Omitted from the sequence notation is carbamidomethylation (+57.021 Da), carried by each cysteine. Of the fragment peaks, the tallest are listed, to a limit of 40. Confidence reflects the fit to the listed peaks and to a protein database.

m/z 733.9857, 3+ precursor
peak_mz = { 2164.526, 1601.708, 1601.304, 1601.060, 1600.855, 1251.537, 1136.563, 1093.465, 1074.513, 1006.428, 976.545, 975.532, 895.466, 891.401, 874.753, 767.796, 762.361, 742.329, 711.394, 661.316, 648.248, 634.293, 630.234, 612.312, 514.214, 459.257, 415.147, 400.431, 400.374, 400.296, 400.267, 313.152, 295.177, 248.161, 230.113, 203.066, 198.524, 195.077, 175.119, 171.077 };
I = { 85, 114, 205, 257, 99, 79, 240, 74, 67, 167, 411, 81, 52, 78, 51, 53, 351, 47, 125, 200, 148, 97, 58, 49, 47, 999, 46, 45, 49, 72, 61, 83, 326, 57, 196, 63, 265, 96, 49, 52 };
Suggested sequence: TQSDSEISTGTSDETSDPNTK
Est. probability: 0.99
Modifications: none; Formula: C85H138N24O44; Theoretical neutral mass: 2198.9299 Da; Precursor error: +2.5 ppm; Cleavages seen: 10 of 20; From protein: GMP synthase (glutamine-hydrolyzing) (G4M0Y0); Location: 305-325; Neutral mass: 2198.935 Da
Peaks accounted for:
203.066  int(SD)
230.113  b2
248.161  y2
313.152  int(PNT)
415.147  b4-NH3
459.257  y4
630.234  b6-H2O
648.248  b6
661.316  y6
762.361  y7
891.401  y8
1006.428  b10
1093.465  y10
1251.537  y12

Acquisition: The sample comes from Schistosoma mansoni. Recorded for this sample: material: esophageal fragment; time: adult, 45 days after mouse infection. The digestion used trypsin.